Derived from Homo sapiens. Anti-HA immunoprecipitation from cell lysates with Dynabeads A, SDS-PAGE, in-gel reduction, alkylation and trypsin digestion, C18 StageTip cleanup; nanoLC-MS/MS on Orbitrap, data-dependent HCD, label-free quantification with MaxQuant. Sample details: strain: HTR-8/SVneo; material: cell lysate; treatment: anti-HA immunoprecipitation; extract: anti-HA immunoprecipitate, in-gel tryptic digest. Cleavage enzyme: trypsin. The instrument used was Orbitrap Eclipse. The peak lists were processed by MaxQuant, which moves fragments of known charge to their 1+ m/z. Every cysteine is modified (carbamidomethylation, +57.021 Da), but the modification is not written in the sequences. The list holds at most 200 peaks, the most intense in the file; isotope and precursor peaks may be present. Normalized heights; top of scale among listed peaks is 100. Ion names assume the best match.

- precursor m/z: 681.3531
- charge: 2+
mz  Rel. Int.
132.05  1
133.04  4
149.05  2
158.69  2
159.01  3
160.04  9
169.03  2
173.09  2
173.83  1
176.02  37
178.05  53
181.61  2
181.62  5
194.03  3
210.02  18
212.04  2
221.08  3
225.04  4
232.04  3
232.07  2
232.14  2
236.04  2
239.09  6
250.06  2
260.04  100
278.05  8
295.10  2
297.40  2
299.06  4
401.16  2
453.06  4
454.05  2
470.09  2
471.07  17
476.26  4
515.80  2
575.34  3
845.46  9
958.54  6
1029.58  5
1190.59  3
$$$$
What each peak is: 232.14 is y2, 476.26 is y4, 845.46 is y7, 958.54 is y8, 1029.58 is y9, 173.09 is b2, 133.04 is imm C(cam)
Call: TACAINK[+27.9949]VLMGR (prob. 40%)
Precursor neutral mass: 1360.692 Da